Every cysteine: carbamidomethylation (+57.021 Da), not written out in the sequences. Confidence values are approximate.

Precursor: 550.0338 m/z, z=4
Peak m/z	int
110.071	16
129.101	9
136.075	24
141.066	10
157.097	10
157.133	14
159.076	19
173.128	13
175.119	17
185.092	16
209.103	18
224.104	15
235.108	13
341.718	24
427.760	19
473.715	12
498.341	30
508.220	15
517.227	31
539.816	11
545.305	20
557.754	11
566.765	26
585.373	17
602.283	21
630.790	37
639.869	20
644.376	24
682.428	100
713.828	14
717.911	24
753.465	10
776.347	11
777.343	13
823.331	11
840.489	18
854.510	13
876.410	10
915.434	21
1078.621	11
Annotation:
mz,ion
175.12,y1 +R
498.34,y4 +PLL
585.37,y5 +S
682.43,y6 +P
341.72,y6^2
753.47,y7 +A
840.49,y8 +S
209.10,b2 +HA
473.72,b11^2
517.23,b12^2 +S
566.77,b13^2 +V
602.28,b14^2 +A
630.79,b15^2 +G
508.22,b12-H2O^2
557.75,b13-H2O^2
713.83,b17-H2O^2
141.07,internal AS-H2O
157.10,internal SP-CO
159.08,internal AS
185.09,internal SP
110.07,imm. H
First choice: HASSPGASHGGSVAGPSAPSPLLR - 0.99
PTMs: none | Formula: C93H149N31O31 | Calculated mass: 2196.1036 Da | Share of listed intensity explained: 61% | Cleavages seen: 12 of 23 | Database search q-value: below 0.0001 | Neutral mass: 2196.106 Da | Order taken from the database: H1-A2, S3-G11, P21-L23

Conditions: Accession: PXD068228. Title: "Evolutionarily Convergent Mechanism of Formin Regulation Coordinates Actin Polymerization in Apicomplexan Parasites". Biological source: Toxoplasma gondii ME49. Recorded for this sample: strain: ME49; extract: in-gel tryptic digest. Digestion enzyme: trypsin. Recorded on Orbitrap Eclipse.